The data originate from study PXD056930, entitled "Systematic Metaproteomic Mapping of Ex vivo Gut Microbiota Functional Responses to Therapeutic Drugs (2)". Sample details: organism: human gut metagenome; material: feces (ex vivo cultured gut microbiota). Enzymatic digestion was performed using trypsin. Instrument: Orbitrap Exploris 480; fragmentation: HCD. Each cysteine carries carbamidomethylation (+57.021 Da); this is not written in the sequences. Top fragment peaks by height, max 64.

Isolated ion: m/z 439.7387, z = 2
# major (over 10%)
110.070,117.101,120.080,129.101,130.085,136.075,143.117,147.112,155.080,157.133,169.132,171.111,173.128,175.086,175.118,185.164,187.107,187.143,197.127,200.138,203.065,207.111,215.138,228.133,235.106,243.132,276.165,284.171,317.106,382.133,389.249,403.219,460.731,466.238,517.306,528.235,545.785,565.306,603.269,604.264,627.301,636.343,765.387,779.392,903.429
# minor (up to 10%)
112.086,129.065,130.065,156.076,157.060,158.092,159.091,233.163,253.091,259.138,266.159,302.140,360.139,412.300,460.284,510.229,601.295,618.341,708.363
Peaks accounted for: y1 (175.118) | y4 (466.238) | y5 (565.306) | y6 (636.343) | y7 (765.387) | b2 (243.132) | y1-NH3 (158.092) | a2 (215.138) | immonium R-NH3 (112.086) | immonium F (120.080)
Putative IDs: {"IEAVSFGR": "75%", "LGIEYQR": "25%"}
Different peptides fit this precursor.
Precursor neutral mass: 877.463 Da